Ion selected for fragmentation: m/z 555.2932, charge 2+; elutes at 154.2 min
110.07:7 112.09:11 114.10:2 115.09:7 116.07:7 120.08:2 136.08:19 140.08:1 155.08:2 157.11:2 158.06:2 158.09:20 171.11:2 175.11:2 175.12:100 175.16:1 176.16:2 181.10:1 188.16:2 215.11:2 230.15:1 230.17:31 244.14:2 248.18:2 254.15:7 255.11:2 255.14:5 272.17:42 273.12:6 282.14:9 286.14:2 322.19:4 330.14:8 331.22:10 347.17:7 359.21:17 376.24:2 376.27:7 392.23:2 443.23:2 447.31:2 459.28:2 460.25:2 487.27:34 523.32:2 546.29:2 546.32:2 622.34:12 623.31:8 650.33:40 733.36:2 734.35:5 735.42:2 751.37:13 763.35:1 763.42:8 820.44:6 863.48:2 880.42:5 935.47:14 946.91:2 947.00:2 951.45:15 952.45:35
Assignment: (+229.16)-EQYIGDR
Probability correct: 99%
Elemental formula: C45[13C]4H77N12[15N]O16 | Theoretical neutral mass: 1108.5716 Da | Error: +0.2 ppm | Share of listed intensity explained: 67% | Bonds covered: 6 of 6 | From protein: DSBA-like thioredoxin domain-containing protein (CHLRE_12g553700v5, A0A2K3D5Y7) | Residues: 135-141 | Organism: Chlamydomonas reinhardtii | Neutral mass: 1108.572 Da
Assignments:
110.07 7 ?
112.09 11 imm R-NH3
114.10 2 ?
115.09 7 ?
116.07 7 ?
120.08 2 ?
136.08 19 imm Y
140.08 1 ?
155.08 2 ?
157.11 2 y1-H2O
158.06 2 ?
158.09 20 y1-NH3
171.11 2 internal IG
175.11 2 ?
175.12 100 y1
175.16 1 ?
176.16 2 ?
181.10 1 ?
188.16 2 ?
215.11 2 ?
230.15 1 ?
230.17 31 whole tag
244.14 2 ?
248.18 2 ?
254.15 7 ?
255.11 2 ?
255.14 5 ?
272.17 42 ?
273.12 6 y2-NH3
282.14 9 ?
286.14 2 internal IGD
322.19 4 ?
330.14 8 y3-NH3
331.22 10 a1
347.17 7 y3
359.21 17 b1
376.24 2 ?
376.27 7 ?
392.23 2 ?
443.23 2 y4-NH3
447.31 2 ?
459.28 2 a2
460.25 2 y4
487.27 34 b2
523.32 2 ?
546.29 2 p-H2O++
546.32 2 ?
622.34 12 a3
623.31 8 y5
650.33 40 b3
733.36 2 y6-H2O
734.35 5 y6-NH3
735.42 2 a4
751.37 13 y6
763.35 1 ?
763.42 8 b4
820.44 6 b5
863.48 2 ?
880.42 5 ?
935.47 14 b6
946.91 2 ?
947.00 2 ?
951.45 15 ?
952.45 35 ?

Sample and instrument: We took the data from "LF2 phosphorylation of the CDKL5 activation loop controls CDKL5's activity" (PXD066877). Source organism: Chlamydomonas reinhardtii. Conditions of this sample: method: TMT 6-plex, Q Exactive Plus. The peptides come from proteins digested with trypsin. Fragmentation: HCD.